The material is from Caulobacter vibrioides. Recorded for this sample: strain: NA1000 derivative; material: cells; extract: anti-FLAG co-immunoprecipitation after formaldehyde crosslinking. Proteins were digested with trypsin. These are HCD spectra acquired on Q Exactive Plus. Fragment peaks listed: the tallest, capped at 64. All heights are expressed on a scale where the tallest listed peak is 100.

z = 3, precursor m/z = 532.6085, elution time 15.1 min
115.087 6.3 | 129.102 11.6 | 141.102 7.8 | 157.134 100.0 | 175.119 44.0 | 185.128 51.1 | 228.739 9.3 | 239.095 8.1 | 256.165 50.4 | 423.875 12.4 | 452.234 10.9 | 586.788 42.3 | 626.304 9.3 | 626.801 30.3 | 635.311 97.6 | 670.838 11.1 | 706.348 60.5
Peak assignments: 175.119 y1+ +R | 452.234 y8++ | 586.788 y11++ +PGD | 635.311 y12++ +P | 706.348 y14++ +AA | 185.128 b2+ +AI | 256.165 b3+ +A | 626.304 y12-H2O++ | 626.801 y12-NH3++ | 157.134 a2+
Best candidate: AIAAPPGDATRPTSDR (good)
Chemical formula: C66H110N22O24
Precursor mass error: -1.7 ppm
Backbone bonds with an ion: 6 of 15
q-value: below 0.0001
Taxon: Caulobacter vibrioides